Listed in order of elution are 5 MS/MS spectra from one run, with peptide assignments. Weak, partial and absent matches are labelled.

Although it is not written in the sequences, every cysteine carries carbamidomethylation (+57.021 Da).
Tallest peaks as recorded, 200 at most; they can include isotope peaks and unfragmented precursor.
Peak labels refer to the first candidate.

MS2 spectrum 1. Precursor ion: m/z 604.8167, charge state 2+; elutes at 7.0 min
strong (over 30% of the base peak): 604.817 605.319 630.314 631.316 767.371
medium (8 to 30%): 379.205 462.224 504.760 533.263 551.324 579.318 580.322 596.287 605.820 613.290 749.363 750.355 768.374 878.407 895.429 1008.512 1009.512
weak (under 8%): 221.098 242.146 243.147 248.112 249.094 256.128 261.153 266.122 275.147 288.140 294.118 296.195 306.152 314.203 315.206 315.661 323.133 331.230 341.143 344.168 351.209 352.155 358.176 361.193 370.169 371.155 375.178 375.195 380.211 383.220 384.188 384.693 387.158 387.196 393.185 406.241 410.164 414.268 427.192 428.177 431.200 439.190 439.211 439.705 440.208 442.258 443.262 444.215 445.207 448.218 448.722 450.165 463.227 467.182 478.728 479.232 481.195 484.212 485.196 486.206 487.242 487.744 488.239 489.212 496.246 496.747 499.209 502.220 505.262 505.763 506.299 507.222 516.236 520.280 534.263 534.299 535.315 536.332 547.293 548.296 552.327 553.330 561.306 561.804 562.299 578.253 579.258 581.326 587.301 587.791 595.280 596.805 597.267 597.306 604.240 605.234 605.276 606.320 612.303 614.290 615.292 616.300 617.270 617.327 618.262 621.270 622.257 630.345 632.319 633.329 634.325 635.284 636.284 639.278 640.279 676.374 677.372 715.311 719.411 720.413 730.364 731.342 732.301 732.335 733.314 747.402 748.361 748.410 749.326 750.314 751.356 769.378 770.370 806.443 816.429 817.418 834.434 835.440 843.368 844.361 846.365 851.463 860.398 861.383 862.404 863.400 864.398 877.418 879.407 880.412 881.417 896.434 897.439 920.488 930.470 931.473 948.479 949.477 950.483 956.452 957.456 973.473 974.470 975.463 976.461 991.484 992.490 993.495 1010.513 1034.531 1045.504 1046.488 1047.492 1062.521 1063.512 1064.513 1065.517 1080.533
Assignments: none
Best match: unidentified

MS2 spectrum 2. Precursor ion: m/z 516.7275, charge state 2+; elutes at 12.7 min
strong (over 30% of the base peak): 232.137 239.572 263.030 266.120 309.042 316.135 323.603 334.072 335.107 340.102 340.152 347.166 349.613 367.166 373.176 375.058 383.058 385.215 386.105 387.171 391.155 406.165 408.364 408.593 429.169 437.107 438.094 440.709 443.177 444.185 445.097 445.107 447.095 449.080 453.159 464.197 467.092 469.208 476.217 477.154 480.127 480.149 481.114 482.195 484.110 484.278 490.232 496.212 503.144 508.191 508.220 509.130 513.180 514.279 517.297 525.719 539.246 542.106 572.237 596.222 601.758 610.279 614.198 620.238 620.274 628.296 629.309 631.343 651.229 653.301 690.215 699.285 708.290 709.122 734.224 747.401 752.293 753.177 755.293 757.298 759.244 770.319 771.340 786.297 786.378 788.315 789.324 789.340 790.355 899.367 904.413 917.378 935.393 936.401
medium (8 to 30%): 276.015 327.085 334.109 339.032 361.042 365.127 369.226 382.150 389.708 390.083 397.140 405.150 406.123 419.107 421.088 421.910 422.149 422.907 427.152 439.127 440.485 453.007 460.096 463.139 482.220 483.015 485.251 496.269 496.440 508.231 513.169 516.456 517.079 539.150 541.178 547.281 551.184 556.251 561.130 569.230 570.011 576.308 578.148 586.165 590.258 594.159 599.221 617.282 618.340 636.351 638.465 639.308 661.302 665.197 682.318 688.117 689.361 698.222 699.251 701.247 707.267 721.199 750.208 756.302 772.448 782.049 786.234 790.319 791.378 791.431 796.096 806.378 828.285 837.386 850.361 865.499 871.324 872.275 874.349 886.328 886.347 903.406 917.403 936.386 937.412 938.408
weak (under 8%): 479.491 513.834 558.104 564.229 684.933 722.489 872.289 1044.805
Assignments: none
Best match: no peptide assigned

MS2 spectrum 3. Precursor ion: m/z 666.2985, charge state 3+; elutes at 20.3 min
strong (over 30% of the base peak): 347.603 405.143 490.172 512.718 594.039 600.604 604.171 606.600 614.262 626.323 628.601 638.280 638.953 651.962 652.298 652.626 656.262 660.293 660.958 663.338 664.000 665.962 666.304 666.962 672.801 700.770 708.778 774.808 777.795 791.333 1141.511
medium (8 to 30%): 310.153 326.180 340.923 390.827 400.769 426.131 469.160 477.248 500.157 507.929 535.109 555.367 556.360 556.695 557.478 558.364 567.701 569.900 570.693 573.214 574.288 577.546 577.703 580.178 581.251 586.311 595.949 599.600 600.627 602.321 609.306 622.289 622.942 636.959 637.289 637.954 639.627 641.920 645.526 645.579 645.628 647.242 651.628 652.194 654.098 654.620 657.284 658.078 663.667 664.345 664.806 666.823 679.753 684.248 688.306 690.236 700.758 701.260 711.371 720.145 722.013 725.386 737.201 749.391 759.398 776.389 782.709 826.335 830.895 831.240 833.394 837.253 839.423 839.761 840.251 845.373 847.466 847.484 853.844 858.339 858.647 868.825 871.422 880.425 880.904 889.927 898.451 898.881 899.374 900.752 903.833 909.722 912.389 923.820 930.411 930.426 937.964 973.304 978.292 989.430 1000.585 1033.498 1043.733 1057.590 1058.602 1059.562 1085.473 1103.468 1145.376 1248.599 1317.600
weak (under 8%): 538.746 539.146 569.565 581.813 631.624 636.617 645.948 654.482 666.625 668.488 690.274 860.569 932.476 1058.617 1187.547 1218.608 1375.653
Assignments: none
Best match: no peptide assigned

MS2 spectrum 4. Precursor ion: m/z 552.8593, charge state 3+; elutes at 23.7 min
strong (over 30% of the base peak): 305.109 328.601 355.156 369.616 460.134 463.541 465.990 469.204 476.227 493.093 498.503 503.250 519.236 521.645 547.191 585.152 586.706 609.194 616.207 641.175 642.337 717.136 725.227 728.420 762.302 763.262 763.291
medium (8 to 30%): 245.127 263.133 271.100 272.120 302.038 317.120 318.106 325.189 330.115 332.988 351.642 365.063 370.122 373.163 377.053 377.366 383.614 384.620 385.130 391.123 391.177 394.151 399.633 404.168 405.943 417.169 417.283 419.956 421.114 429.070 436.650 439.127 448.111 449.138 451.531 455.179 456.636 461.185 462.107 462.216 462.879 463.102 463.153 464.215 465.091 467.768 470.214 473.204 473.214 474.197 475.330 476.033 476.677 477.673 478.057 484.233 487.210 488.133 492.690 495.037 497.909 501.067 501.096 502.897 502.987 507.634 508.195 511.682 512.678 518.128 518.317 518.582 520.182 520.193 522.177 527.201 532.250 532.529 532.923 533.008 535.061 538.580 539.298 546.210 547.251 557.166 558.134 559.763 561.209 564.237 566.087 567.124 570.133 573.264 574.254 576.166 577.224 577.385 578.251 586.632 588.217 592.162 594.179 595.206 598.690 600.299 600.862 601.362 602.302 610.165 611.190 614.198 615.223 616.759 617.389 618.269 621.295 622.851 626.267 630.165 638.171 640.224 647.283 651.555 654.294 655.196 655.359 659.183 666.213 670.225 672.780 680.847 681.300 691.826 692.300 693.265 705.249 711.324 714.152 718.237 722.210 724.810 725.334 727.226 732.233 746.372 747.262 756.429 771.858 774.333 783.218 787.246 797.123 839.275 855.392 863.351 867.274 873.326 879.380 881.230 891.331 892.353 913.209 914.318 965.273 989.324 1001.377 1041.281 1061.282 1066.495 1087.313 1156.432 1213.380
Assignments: none
Best match: unidentified

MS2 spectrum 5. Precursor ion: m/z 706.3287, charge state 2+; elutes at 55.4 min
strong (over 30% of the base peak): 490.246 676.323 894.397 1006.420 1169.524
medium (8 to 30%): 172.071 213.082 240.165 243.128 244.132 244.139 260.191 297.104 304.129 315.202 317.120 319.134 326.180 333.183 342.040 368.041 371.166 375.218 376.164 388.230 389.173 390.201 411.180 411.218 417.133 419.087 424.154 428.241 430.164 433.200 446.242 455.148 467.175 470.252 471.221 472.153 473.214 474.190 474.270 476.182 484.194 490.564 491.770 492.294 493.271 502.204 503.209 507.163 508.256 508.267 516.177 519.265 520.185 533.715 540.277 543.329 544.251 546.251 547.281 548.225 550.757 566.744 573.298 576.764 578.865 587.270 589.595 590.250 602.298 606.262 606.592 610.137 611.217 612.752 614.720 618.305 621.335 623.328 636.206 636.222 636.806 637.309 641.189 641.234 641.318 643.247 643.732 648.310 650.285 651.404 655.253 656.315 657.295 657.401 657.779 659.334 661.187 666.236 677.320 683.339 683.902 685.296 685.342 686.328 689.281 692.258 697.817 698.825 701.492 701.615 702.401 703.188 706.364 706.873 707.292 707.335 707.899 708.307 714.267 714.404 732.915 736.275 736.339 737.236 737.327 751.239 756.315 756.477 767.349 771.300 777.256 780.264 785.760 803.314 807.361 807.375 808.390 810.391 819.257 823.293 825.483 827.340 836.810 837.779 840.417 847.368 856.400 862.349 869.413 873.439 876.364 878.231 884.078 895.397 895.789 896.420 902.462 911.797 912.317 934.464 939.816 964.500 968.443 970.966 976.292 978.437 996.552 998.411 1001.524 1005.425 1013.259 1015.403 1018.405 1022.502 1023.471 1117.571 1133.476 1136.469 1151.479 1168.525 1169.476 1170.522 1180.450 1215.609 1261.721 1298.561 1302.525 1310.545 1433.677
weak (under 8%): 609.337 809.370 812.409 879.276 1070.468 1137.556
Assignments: 260.191 y2 +LK | 375.218 y3 +D | 490.246 y4 +D | 676.323 y5 +W | 807.375 y6 +M | 894.397 y7 +S | 1169.524 y9 +FQ | 1298.561 y10 +E | 243.128 b2 +LE | 390.201 b3 +F | 736.339 b6 +QSM | 473.214 y4-NH3 | 1005.425 y8-NH3 | 576.764 y9-NH3(2+) | 587.270 b5-H2O | 697.817 precursor-NH3(2+) | 520.185 internal SMWD | 895.397 y7 M+1 | 1170.522 y9 M+1
Best match: LEFQSMWDDLK (confidence 75%)

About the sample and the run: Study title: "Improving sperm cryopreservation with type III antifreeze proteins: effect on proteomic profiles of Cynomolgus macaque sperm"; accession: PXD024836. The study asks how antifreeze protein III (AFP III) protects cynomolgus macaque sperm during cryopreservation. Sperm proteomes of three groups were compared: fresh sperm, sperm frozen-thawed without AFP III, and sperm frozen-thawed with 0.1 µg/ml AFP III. Sample conditions: organism: Macaca fascicularis; material: sperm. Digestion enzyme: trypsin. The mass spectrometer used for acquisition was timsTOF Pro.